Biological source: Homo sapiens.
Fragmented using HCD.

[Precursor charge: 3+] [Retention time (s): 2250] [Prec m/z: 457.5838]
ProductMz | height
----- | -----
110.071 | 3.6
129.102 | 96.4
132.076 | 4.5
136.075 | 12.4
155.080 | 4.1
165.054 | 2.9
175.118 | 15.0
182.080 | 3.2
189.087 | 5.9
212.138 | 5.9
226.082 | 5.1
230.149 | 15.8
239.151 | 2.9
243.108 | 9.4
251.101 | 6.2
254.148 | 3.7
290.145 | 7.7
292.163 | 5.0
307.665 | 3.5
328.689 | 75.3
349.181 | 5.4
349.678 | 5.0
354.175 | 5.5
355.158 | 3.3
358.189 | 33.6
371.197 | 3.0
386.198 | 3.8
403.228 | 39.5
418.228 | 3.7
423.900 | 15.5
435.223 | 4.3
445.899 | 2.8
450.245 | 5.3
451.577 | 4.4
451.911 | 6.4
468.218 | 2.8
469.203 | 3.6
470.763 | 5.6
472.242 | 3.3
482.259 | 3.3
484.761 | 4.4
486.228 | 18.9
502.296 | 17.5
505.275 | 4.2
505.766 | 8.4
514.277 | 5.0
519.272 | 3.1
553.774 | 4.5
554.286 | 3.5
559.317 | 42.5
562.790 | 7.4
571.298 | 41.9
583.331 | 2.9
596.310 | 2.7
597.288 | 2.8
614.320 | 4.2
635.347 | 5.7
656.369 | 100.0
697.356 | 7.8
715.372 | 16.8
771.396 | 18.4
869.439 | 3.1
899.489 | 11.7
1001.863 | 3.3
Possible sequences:
1. TKNQKDPGVLDR, probability 0.99
Modifications: none
Formula: C57H99N19O20
Theoretical neutral mass: 1369.7314 Da
Error: -1.3 ppm
Explained intensity: 74%
Precursor neutral mass: 1369.730 Da
Ion assignments:
155.080 → int PG
175.118 → y_1
212.138 → b_2-H2O
230.149 → b_2
243.108 → int NQ
254.148 → int PGV
290.145 → y_2
292.163 → b_5-NH3++
328.689 → y_6++
349.181 → b_6-H2O++
349.678 → b_6-NH3++
358.189 → b_6++
386.198 → y_7++
403.228 → y_3
423.900 → y_11+++
435.223 → b_8++
450.245 → y_8++
451.577 → p-H2O+++
451.911 → p-NH3+++
482.259 → int PGVLD
484.761 → b_9++
486.228 → int NQKD
502.296 → y_4
505.275 → y_9-H2O++
505.766 → y_9-NH3++
514.277 → y_9++
559.317 → y_5
562.790 → y_10-NH3++
571.298 → y_10++
635.347 → y_11++
656.369 → y_6
697.356 → b_6-H2O
715.372 → b_6
771.396 → y_7
869.439 → b_8
899.489 → y_8